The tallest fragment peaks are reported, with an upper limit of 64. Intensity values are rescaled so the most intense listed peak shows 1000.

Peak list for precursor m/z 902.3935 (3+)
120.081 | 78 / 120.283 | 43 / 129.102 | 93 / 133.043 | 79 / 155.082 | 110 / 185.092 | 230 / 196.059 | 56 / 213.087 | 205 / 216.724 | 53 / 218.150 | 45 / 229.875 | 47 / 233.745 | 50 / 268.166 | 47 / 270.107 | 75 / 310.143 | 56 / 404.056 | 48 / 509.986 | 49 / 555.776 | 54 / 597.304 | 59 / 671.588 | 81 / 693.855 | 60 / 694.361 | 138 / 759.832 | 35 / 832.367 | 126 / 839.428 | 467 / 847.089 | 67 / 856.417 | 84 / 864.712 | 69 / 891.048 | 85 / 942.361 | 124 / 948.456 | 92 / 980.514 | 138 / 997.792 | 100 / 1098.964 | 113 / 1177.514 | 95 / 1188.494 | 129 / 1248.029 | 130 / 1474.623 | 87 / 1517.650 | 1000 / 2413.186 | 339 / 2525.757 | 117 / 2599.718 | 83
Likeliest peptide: DPPAQGC(+57.02)SEFVPDGAGGDGESAVDKDK
Estimated probability: 90%
Molecular formula: C111H169N31O46S; Monoisotopic mass: 2704.1559 Da; Precursor error: +1.0 ppm; Intensity explained: 45%; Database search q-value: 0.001; From protein: Uncharacterized protein, isoform B (NEST:bs23f04, M9PBM5); Position in protein: 326-352; Observed mass: 2704.159 Da; Order not shown by the fragments: D1-P2, A4-Q5, G6-E9, F10-V11, P12-A15, G16-D18, G19-K27
Assigned peaks:
120.081 | 78 <imm. F> / 120.283 | 43 <n/a> / 129.102 | 93 <y1-H2O+> / 133.043 | 79 <imm. C(cam)> / 155.082 | 110 <n/a> / 185.092 | 230 <a2+> / 196.059 | 56 <n/a> / 213.087 | 205 <b2+> / 216.724 | 53 <n/a> / 218.150 | 45 <n/a> / 229.875 | 47 <n/a> / 233.745 | 50 <n/a> / 268.166 | 47 <n/a> / 270.107 | 75 <int. PDG> / 310.143 | 56 <b3+> / 404.056 | 48 <n/a> / 509.986 | 49 <n/a> / 555.776 | 54 <n/a> / 597.304 | 59 <n/a> / 671.588 | 81 <n/a> / 693.855 | 60 <n/a> / 694.361 | 138 <n/a> / 759.832 | 35 <n/a> / 832.367 | 126 <n/a> / 839.428 | 467 <n/a> / 847.089 | 67 <n/a> / 856.417 | 84 <n/a> / 864.712 | 69 <n/a> / 891.048 | 85 <n/a> / 942.361 | 124 <b9+> / 948.456 | 92 <y9+> / 980.514 | 138 <n/a> / 997.792 | 100 <n/a> / 1098.964 | 113 <y22++> / 1177.514 | 95 <y12+> / 1188.494 | 129 <b11+> / 1248.029 | 130 <n/a> / 1474.623 | 87 <n/a> / 1517.650 | 1000 <y16+> / 2413.186 | 339 <n/a> / 2525.757 | 117 <n/a> / 2599.718 | 83 <n/a>

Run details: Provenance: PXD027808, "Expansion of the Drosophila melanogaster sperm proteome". Origin (species): Drosophila melanogaster. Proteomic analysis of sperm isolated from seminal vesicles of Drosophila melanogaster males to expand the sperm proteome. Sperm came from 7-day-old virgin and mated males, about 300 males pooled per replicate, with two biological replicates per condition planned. Sample conditions: strain: w1118; material: sperm from seminal vesicles; time: 7 days old; medium: cornmeal medium. Cleaved with trypsin. Source instrument: Q Exactive.